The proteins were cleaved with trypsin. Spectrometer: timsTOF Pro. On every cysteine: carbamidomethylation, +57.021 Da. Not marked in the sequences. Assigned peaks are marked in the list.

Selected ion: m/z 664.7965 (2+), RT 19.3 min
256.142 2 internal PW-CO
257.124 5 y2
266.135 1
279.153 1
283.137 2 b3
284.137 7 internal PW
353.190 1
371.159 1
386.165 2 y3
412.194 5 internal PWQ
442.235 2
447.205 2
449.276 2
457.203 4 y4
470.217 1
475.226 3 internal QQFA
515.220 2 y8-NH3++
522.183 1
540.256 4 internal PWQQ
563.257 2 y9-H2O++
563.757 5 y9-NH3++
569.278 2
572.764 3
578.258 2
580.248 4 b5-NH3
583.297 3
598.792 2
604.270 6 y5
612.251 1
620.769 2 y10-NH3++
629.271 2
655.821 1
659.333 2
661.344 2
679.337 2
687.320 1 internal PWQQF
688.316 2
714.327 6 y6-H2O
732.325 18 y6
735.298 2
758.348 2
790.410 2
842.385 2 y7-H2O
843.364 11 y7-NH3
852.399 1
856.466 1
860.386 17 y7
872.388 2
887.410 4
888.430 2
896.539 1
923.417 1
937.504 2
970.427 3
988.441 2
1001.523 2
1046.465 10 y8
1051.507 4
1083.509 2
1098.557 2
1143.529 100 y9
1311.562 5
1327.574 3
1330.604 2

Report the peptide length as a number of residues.
A total of 11 residues.

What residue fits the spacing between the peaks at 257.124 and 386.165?
The peaks are 129.041 apart, matching glutamate (E) with residue mass 129.043.

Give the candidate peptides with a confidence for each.
- ANPWQQFAETH (firm)